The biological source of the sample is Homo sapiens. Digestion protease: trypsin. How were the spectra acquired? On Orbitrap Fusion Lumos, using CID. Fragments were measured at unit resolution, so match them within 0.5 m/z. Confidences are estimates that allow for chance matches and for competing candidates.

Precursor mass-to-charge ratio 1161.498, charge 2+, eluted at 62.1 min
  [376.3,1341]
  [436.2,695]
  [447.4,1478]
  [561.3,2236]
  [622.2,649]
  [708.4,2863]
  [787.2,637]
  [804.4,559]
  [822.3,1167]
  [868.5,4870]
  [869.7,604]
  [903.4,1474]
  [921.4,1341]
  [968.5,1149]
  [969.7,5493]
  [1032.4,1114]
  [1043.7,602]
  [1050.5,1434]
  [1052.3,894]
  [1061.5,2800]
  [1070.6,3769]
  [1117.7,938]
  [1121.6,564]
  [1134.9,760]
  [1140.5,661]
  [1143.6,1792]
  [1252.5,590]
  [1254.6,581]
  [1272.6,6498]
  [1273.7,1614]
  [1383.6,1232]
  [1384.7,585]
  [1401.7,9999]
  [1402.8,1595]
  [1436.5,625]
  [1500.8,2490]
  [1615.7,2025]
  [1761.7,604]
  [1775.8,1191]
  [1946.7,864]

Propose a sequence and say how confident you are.
SLGEC(+57.02)C(+57.02)DVEDSTTC(+57.02)FNAK(+229.16) (0.99)

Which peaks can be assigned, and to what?
376.3 -> y1; 447.4 -> y2; 561.3 -> y3; 708.4 -> y4; 804.4 -> b7-H2O; 822.3 -> b7; 868.5 -> y5; 903.4 -> b8-H2O; 921.4 -> b8; 968.5 -> y14++; 969.7 -> y6; 1032.4 -> b9-H2O; 1050.5 -> b9; 1061.5 -> y16++; 1070.6 -> y7; 1140.5 -> y8-NH3; 1252.5 -> b11; 1254.6 -> y9-H2O; 1272.6 -> y9; 1273.7 -> y9 isotope; 1383.6 -> y10-H2O; 1401.7 -> y10; 1402.8 -> y10 isotope; 1436.5 -> b13-H2O; 1500.8 -> y11; 1615.7 -> y12; 1761.7 -> b15; 1775.8 -> y13; 1946.7 -> b17

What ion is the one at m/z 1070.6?
The peak at m/z 1070.6 is the ion y7, which here means the last 7 residues (TTCFNAK), charge 1+.